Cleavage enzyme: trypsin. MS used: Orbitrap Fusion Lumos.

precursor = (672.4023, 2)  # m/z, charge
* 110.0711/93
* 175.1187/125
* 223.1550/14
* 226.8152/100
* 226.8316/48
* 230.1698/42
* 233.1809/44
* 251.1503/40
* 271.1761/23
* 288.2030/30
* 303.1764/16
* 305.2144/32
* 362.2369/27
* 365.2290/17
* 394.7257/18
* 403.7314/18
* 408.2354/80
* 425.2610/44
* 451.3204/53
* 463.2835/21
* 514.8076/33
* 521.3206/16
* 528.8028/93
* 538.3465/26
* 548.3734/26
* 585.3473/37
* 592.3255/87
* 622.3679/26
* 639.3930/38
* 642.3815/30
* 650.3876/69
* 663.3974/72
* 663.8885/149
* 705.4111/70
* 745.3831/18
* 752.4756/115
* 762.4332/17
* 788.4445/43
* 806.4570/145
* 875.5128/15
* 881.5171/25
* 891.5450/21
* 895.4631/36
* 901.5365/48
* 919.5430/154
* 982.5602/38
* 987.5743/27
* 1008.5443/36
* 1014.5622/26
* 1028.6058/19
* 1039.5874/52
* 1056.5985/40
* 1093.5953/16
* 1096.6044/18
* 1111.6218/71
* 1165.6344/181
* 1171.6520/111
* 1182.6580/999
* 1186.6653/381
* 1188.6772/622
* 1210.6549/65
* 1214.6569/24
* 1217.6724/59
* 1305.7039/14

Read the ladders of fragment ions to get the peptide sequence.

The neutral mass is 1342.790 Da for the 2+ precursor at m/z 672.4023.

y ladder as read from the C-terminus, with water plus a proton (19.018) as the base:
y1 175.1187: +156.1009 = R
y2 288.2030: +113.0843 = L/I
y3 425.2610: +137.0580 = H
y4 538.3465: +113.0855 = L/I
y5 639.3930: +101.0465 = T
y6 752.4756: +113.0826 = L/I
y7 881.5171: +129.0415 = E
y8 982.5602: +101.0431 = T
MH+ exceeds the last y ion by 361.24, corresponding to G with the terminal +304.21

b series, N-terminal residue first, counted from a proton (1.007):
b1 362.2369: +361.2296 = G with the terminal +304.21
b2 463.2835: +101.0466 = T
b3 592.3255: +129.0420 = E
b4 705.4111: +113.0856 = L/I
b5 806.4570: +101.0459 = T
b6 919.5430: +113.0860 = L/I
b7 1056.5985: +137.0555 = H
Interval from the last b ion to the full peptide (MH+ less H2O): 269.19 = a gap, perhaps L/I + R

The spectrum is assigned to [TMTpro]-GTEITLHLR, calculated mass 1342.789 Da. The masses do not tell L from I, so that choice is not read from the ladders.

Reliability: almost certain
Marked peaks: y1 (175.1187) | y2 (288.2030) | y3 (425.2610) | y4 (538.3465) | y5 (639.3930) | y6 (752.4756) | y7 (881.5171) | y8 (982.5602) | b1 (362.2369) | b2 (463.2835) | b3 (592.3255) | b4 (705.4111) | b5 (806.4570) | b6 (919.5430) | b7 (1056.5985) | b7^2 (528.8028) | b8^2 (585.3473) | y2-17 (271.1761) | y3-17 (408.2354) | y4-17 (521.3206) | y5-17 (622.3679) | b5-18 (788.4445) | b6-18 (901.5365) | a6 (891.5450) | a7 (1028.6058) | precursor-18^2 (663.3974) | precursor-17^2 (663.8885) | imm(H) (110.0711) | cleaved tag (305.2144)